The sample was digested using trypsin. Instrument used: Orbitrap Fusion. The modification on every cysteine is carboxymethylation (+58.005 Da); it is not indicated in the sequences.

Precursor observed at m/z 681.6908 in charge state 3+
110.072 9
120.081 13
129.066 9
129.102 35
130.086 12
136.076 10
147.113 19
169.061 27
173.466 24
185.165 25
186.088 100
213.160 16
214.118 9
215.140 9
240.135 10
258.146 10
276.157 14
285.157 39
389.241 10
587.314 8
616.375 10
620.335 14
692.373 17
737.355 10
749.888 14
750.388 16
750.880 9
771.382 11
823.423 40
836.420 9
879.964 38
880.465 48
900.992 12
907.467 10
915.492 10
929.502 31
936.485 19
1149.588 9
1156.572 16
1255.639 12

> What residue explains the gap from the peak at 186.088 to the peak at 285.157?
A difference of 99.069 is observed; it matches valine (V), residue mass 99.068.

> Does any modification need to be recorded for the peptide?
No modification to report.

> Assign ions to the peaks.
y1 +K 147.113 | y2 +E 276.157 | y3 +L 389.241 | y5 +NL 616.375 | y9 1156.572 | y10 +V 1255.639 | y11^2+ +K 692.373 | y12^2+ +D 749.888 | y13^2+ +F 823.423 | y14^2+ +L 879.964 | y15^2+ +V 929.502 | b2 +GQ 186.088 | b3 +V 285.157 | b13^2+ 771.382 | y1-18 129.102 | y1-17 130.086 | y2-18 258.146 | b2-17 169.061 | VL-28 internal 185.165 | VL internal 213.160 | imm(H) 110.072 | imm(F) 120.081 | y12^2+ 13C 750.388 | y14^2+ 13C 880.465

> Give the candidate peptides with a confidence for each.
GQVLFDKVCEHLNLLEK
Confidence: 99%
Alternatives: none found

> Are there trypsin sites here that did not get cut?
Cleavage did not occur after K7; the total is 1.

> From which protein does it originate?
Band 4.1-like protein 2 (EPB41L2, O43491), residues 240 to 256 (shared; other genes: 1).